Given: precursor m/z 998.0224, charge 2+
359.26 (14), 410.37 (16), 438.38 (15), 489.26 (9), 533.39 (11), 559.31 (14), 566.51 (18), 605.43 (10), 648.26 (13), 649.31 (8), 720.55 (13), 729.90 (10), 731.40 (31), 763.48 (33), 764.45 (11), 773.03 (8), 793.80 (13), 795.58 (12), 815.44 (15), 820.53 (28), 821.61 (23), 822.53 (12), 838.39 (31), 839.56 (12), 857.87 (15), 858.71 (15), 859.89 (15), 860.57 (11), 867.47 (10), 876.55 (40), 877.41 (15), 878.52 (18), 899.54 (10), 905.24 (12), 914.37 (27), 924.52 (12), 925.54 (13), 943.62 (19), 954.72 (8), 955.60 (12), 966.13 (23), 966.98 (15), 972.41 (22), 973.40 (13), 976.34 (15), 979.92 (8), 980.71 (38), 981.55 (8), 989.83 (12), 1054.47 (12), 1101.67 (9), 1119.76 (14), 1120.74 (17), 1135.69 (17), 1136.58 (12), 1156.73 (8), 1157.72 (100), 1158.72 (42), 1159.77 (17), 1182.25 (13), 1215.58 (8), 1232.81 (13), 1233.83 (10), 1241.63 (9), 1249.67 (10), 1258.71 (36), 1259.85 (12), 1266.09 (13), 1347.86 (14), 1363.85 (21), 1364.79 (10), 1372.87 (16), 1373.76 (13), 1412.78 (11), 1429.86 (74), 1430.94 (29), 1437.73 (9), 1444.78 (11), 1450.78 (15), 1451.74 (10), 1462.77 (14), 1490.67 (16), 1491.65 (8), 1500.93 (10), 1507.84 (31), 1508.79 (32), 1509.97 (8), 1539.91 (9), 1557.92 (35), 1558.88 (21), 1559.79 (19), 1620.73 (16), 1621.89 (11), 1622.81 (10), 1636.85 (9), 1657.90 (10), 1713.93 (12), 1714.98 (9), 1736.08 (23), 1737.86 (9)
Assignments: [(533.39, "y5"), (763.48, "y7 +DD"), (876.55, "y8 +I"), (1157.72, "y11 +PAI"), (1258.71, "y12 +T"), (1372.87, "y13 +N"), (1429.86, "y14 +G"), (1500.93, "y15 +A"), (1557.92, "y16 +G"), (1713.93, "y18 +GV"), (438.38, "b5"), (566.51, "b7 +GA"), (1119.76, "b13"), (1232.81, "b14 +I"), (1347.86, "b15 +D"), (1462.77, "b16 +D"), (1736.08, "b19 +SAD"), (1412.78, "y14-NH3"), (1539.91, "y16-H2O"), (605.43, "b8-H2O"), (720.55, "b9-NH3"), (820.53, "b10-H2O"), (1101.67, "b13-H2O"), (1444.78, "b16-H2O"), (410.37, "a5"), (764.45, "y7 isotope"), (877.41, "y8 isotope"), (1158.72, "y11 isotope"), (1233.83, "b14 isotope"), (1259.85, "y12 isotope"), (1373.76, "y13 isotope"), (1430.94, "y14 isotope"), (1558.88, "y16 isotope"), (1714.98, "y18 isotope")]
Hits:
* PAIGVGAGNTPAIIDDSADIK (prob. 99%)
Modifications: none
Molecular formula: C86H143N23O31
Calculated monoisotopic mass: 1994.0320 Da
Precursor mass error: -0.9 ppm
Explained intensity: 44%
Cleavages seen: 12 of 20
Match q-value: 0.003
Order not fixed by the main ion series: P1-I3, G4-V5, P11-I13, S17-D19, I20-K21

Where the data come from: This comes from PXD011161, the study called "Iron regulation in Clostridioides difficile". The sample comes from Clostridioides difficile 050-P50-2011. Recorded for this sample: material: cells (cytoplasmic proteome); genotype: wild type; treatment: high iron; dose: 15 µM iron; time: exponential growth phase; medium: Clostridium difficile minimal medium (CDMM). Proteolysis: trypsin. Note that the data were acquired on LTQ Orbitrap Elite with CID fragmentation. Fragment masses are of low resolution, good to about 0.5 m/z.